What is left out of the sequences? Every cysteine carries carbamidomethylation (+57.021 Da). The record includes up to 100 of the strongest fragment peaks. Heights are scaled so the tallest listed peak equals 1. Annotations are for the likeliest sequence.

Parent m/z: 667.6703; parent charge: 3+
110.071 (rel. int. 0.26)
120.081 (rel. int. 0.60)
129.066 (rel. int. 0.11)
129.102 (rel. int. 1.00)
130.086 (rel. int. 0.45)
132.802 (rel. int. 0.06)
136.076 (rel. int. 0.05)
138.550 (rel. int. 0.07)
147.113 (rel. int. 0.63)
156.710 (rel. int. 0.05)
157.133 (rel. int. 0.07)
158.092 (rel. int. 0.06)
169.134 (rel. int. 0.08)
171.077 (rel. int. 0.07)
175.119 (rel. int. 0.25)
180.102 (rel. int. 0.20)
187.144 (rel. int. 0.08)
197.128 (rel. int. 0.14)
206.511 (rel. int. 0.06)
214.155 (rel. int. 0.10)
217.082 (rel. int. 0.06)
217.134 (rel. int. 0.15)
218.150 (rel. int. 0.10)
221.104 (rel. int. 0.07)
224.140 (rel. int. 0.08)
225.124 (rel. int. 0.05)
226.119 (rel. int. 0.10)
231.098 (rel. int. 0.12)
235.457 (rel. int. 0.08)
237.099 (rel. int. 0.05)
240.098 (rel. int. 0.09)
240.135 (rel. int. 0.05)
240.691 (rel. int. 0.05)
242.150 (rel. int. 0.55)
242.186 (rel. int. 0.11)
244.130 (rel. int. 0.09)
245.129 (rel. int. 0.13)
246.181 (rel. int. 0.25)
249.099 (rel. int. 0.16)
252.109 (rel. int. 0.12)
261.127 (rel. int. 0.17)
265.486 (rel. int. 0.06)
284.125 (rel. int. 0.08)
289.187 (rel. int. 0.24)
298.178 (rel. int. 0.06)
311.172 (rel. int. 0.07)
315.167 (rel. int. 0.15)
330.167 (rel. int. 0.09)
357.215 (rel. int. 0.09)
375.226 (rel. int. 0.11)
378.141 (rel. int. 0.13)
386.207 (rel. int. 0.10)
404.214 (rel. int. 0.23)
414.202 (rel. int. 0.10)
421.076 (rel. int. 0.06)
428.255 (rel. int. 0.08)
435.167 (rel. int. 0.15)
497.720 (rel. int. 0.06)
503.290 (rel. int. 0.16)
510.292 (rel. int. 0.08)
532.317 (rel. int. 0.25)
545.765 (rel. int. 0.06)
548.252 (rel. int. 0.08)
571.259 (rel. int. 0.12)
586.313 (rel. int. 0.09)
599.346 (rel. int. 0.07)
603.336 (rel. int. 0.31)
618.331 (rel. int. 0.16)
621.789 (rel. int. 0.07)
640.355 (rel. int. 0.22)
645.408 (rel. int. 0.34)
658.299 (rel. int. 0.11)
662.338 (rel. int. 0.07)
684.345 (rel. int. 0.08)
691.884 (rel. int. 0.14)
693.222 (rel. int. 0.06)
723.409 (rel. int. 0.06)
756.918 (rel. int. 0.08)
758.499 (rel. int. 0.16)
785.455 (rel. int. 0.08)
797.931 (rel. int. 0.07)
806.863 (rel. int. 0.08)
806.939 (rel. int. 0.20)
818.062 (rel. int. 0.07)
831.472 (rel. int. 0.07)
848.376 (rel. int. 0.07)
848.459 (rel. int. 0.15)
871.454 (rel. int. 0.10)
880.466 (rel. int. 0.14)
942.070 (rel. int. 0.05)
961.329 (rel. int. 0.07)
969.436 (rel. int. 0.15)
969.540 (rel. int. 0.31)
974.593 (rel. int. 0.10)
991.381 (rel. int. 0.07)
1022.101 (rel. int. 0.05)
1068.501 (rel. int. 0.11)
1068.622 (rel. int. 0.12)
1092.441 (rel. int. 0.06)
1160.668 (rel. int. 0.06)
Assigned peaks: y1 147.113; y2 246.181; y3 375.226; b2 129.066; b3 242.150; y1-H2O 129.102; y1-NH3 130.086; y3-H2O 357.215; b3-H2O 224.140; a3 214.155; internal ADK 315.167; internal SEL 330.167; Imm-H 110.071
Candidate peptides:
* GAIM[Oxidation]TEADKVSELHQEVK: 0.90
Elemental formula: C84H141N23O31S; Precursor error: +0.3 ppm; Share of listed intensity explained: 28%; Bonds covered: 5 of 17; Order not shown by the fragments: G1-A2, M4-Q15

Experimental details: The sample under study is from Homo sapiens. Recorded for this sample: clinical group: histologically normal; time: adult; material: frontal cortex; extract: basic reversed-phase peptide fractionation; method: basic reversed-phase fractionation, LTQ Orbitrap Elite; fraction: 14. Peptides were fragmented with HCD.